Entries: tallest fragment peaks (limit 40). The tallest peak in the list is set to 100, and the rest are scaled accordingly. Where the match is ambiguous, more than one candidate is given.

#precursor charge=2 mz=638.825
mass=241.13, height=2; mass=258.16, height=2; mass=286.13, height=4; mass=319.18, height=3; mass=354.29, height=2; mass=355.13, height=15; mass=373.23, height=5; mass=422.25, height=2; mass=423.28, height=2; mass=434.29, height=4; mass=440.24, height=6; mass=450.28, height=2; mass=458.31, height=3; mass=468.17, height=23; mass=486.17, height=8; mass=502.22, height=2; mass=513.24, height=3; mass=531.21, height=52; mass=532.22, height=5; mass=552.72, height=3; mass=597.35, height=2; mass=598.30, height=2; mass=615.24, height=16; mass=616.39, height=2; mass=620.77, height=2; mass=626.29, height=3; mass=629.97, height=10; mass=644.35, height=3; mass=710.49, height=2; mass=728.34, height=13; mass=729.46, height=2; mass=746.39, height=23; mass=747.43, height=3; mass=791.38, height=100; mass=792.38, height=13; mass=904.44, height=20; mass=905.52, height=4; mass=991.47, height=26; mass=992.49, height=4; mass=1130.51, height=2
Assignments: 791.38: y7+, 531.21: y5+, 991.47: y9+, 468.17: b5-H2O+, 746.39: b7+, 904.44: y8+, 615.24: b6-H2O+, 355.13: b4-H2O+, 792.38: y7+ M+1, 728.34: b7-H2O+, 629.97: p-H2O++, 486.17: b5+, 373.23: b4+, 532.22: y5+ M+1, 992.49: y9+ M+1, 434.29: y4+, 905.52: y8+ M+1, 286.13: b3+, 513.24: y5-H2O+, 458.31: a5+, 747.43: b7+ M+1, 626.29: y6-H2O+, 319.18: y3+, 644.35: y6+, 552.72: y10++, 258.16: a3+, 1130.51: b11+
Best candidate: N[Deamidated]GLSIFLPN[Deamidated]GDK
Posterior probability: 0.98
Modified residues: deamidation on N1 and deamidation on N9
Molecular formula: C57H89N13O20
Intensity explained: 92%
Precursor neutral mass: 1275.635 Da

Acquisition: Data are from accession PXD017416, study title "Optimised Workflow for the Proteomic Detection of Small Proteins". The sample: organism: Bacillus subtilis; strain: 168 trp+; material: cells; extract: Arg-C digest; method: LTQ Orbitrap Elite, CID. Acquired with CID fragmentation. The fragment scans are low resolution (about ±0.5 m/z).